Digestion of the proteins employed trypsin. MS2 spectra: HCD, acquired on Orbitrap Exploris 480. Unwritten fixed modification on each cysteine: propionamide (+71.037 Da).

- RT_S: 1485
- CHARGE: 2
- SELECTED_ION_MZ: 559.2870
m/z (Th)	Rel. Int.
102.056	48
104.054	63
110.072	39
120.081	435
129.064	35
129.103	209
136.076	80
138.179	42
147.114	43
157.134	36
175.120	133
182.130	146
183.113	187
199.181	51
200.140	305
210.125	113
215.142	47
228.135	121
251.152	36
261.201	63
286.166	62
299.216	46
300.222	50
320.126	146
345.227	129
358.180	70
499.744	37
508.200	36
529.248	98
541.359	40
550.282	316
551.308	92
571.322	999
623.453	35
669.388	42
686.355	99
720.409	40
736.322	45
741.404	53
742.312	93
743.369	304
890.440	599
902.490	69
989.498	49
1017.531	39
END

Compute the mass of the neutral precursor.
From (m/z − 1.00728) × 2 we get 1116.559 Da.

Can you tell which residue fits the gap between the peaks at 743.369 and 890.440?
The gap comes to 147.071. The residue that fits is phenylalanine (F), residue mass 147.068.

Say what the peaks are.
175.120: y1+ | 345.227: y3+ | 571.322: y5+ | 286.166: y5++ | 686.355: y6+ | 743.369: y7+ | 890.440: y8+ | 989.498: y9+ | 228.135: b2+ | 210.125: b2-H2O+ | 358.180: b3-NH3+ | 529.248: b5-H2O+ | 200.140: a2+ | 550.282: precursor-H2O++ | 320.126: internal FGD | 102.056: imm. E | 120.081: imm. F

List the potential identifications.
QVFGDPEGLR
Chance of being right: 0.99

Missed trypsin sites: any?
Zero.

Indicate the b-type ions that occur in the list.
b2.

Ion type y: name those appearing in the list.
y1, y3, y5, y6, y7, y8 and y9.

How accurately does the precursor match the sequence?
The m/z should be 559.2855 in theory, so the error is +2.7 ppm.